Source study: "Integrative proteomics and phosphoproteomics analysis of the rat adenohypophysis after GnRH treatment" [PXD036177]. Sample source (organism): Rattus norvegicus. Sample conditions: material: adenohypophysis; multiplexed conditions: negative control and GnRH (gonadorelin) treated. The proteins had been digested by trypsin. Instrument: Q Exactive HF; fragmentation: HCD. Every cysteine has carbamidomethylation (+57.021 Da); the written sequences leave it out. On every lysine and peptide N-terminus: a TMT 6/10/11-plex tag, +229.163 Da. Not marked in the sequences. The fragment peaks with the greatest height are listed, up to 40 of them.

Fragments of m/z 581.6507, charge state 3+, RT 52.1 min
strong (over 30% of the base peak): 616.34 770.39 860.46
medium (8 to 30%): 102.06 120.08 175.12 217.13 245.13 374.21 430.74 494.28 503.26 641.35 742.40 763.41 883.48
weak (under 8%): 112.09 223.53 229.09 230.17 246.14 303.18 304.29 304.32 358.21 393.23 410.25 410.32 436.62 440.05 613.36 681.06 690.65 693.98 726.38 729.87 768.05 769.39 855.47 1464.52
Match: YTFEIPFLEAQR, 99%
PTMs: only the fixed ones; Elemental formula: C80[13C]4H124N17[15N]O22; Theoretical neutral mass: 1741.9242 Da; Backbone bonds with an ion: 11 of 11; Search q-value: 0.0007; From protein: Synaptotagmin-17 (Syt17, Q62807); Residues: 260-271; Taxon: Rattus norvegicus; Measured neutral mass: 1741.930 Da; Stretches of unproven order: none
What each peak is: imm E (102.06) | imm R-NH3 (112.09) | imm F (120.08) | y1 (175.12) | int PF-CO (217.13) | intact tag (230.17) | int PF (245.13) | y2 (303.18) | int IPF (358.21) | y3 (374.21) | b1 (393.23) | y7++ (430.74) | b2 (494.28) | y4 (503.26) | a3 (613.36) | y5 (616.34) | b3 (641.35) | a4 (742.40) | y6 (763.41) | b4 (770.39) | y7 (860.46) | b5 (883.48)